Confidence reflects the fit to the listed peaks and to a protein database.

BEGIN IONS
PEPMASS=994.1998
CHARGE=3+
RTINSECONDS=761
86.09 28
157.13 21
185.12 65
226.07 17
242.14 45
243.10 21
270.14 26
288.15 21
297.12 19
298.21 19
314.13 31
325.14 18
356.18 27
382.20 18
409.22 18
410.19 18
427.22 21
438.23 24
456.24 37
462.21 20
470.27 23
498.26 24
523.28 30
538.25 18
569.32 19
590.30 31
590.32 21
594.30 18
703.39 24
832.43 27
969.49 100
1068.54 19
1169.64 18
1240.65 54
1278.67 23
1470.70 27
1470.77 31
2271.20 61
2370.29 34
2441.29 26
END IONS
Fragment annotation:
  86.09 Imm-L/I
  298.21 b(3)
  409.22 internal ATVH
  462.21 y(3)
  523.28 b(5)-17
  590.32 y(4)
  703.39 y(5)
  832.43 y(6)
  969.49 y(7)
  1240.65 y(10)
  1470.77 y(12)
  2271.20 y(20)
  2370.29 y(21)
  2441.29 y(22)
Shortlist:
1. IALQNAVSVSSLLLTTEATVHEIKE[Carbamidomethyl]EK (prob. 0.20)
2. IALQNAVSVSSLLLTTEATVHEIKEE[Carbamidomethyl]K (prob. 0.15)
3. something unlisted (prob. 0.65)
These differ only in where the modification sits.
Neutral mass: 2979.578 Da

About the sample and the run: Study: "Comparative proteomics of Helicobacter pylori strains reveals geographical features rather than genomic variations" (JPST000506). Recorded for this sample: organism: Helicobacter pylori. Peptides were generated by digestion with trypsin.